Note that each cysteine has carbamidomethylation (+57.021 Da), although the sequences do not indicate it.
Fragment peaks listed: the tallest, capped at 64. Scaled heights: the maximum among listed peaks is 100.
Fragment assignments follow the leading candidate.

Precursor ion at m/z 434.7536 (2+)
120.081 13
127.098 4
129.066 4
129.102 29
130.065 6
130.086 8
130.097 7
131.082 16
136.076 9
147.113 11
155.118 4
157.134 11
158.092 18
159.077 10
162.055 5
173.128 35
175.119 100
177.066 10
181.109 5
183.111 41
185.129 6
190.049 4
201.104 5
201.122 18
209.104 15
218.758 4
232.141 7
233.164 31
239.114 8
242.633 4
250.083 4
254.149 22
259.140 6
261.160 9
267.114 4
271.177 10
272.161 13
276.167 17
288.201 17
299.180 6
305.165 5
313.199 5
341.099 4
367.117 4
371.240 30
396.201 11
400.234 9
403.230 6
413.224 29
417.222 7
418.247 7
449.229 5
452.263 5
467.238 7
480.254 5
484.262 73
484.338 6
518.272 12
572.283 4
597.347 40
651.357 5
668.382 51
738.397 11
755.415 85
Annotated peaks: 131.082 int SA-CO, 157.134 int AL-CO, 158.092 y1-NH3, 159.077 int SA, 173.128 a2, 175.119 y1, 181.109 int AH-CO, 183.111 b2-H2O, 185.129 int AL, 201.122 b2, 209.104 int AH, 239.114 int HT, 242.633 y4^2+, 254.149 b3-H2O, 259.140 y2-NH3, 272.161 b3, 276.167 y2, 299.180 y5^2+, 396.201 y3-NH3, 413.224 y3, 467.238 y4-NH3, 484.262 y4, 597.347 y5, 651.357 y6-NH3, 668.382 y6, 738.397 y7-NH3, 755.415 y7
Candidate: ISALAHTR [99%]
Precursor mass error: -0.0 ppm
Explained intensity: 67%
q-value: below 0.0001
Protein: Xaa-Pro aminopeptidase (pepP, B4F0P2)
Organism: Proteus mirabilis
Observed mass: 867.493 Da
Order not fixed by the main ion series: none

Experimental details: Organisms in this study: Candida albicans and Proteus mirabilis HI4320. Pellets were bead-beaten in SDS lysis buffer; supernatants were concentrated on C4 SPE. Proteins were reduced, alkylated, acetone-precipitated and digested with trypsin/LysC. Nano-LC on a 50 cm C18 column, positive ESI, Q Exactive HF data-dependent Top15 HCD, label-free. Conditions of this sample: strain: HI4320; medium: KBM cell culture medium; treatment: none (unconditioned medium); time: 5 h. Peptides were produced with trypsin as the protease. MS instrument: Q Exactive HF.